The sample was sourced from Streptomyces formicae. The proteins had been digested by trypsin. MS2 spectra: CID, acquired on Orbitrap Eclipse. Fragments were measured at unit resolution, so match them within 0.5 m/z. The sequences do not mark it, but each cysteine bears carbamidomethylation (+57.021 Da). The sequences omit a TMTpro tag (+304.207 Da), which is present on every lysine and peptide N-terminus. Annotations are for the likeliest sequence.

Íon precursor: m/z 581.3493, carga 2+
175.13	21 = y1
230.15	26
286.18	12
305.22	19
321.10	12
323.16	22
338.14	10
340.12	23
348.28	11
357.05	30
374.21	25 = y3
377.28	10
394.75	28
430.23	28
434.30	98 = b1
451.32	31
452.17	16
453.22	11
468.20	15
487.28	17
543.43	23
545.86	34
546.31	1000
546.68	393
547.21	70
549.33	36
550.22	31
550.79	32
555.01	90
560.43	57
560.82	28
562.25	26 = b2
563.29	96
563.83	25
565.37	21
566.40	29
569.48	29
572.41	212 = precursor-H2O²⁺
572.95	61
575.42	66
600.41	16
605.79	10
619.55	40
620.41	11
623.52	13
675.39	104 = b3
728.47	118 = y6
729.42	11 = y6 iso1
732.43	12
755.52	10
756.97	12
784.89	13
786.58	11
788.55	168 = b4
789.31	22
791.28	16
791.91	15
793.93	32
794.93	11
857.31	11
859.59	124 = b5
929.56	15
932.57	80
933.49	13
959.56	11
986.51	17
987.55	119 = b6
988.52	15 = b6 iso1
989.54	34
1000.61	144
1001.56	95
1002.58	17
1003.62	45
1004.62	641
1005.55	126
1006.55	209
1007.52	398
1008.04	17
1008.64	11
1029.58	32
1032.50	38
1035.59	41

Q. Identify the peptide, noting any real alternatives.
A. EQLLAQR
Reliability: near certain, 99%

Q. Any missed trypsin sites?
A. No, none.

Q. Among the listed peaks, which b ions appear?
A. b1, b2, b3, b4, b5 and b6.

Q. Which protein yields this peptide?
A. DNA (cytosine-5-)-methyltransferase (KY5_2570, A0A291Q7R6), residues 443 to 449.

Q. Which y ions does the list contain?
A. y1, y3 and y6.